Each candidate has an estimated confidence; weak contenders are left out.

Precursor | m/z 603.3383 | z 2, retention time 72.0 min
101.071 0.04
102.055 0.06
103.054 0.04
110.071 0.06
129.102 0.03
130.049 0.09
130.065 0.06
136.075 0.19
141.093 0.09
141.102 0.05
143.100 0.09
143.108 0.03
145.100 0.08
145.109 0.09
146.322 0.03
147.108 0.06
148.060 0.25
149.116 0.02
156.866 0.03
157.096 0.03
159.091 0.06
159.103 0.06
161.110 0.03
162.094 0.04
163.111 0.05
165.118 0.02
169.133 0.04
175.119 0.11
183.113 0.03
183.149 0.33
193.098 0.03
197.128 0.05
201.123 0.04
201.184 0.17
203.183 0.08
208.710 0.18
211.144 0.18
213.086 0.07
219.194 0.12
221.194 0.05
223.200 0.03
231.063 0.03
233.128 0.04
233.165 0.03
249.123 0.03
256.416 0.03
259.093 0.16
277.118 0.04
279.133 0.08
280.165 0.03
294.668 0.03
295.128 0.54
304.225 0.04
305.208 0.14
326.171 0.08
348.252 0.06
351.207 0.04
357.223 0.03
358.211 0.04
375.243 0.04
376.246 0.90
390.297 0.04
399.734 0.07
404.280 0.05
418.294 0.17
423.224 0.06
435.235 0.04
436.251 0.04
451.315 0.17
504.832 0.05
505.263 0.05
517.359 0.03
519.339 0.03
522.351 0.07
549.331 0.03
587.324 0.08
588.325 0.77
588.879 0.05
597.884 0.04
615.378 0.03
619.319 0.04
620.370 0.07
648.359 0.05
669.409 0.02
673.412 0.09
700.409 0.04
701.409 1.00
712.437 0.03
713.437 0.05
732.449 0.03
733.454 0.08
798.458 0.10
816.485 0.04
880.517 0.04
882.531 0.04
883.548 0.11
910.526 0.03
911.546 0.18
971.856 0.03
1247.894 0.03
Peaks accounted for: {"imm(E)": 102.055, "y_1-H2O": 130.049, "y_1": 148.060, "internal-LP-CO": 183.149, "internal-LP": 211.144, "internal-PD": 213.086, "y_2-H2O": 277.118, "y_2": 295.128, "tag ion": 305.208, "internal-PDL": 326.171, "a_1": 348.252, "internal-PIF": 358.211, "b_1": 376.246, "internal-PDLP": 423.224, "y_4": 505.263, "b_3": 588.325, "a_4": 673.412, "b_4": 701.409, "b_5": 798.458, "a_6": 883.548, "b_6": 911.546}
Best match: [+304.2054]-APDLPIFE (prob. 0.99)
Modifications: an iTRAQ 8-plex tag on the N-terminus
Chemical formula: C50[13C]7H88N11[15N]O16
Mass error: -2.2 ppm
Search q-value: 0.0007
Order not shown by the fragments: P2-D3

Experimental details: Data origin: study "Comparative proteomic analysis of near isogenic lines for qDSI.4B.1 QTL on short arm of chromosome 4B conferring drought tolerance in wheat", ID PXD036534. The sample analysed here came from Triticum aestivum. Near-isogenic wheat lines differing at the drought tolerance QTL qDSI.4B.1 on chromosome 4BS (tolerant versus susceptible isolines) were grown under well-watered or drought stress conditions, and flag leaves were sampled 7 days after anthesis. Leaf proteomes were compared by iTRAQ 8-plex labelling to find proteins behind the tolerance, with three biological replicates. Sample details: strain: near-isogenic line pair qDSI.4B.1-8; material: flag leaf; time: 7 days after anthesis; fraction: 8. Proteins were subjected to digestion with trypsin. Instrument of acquisition: Q Exactive HF.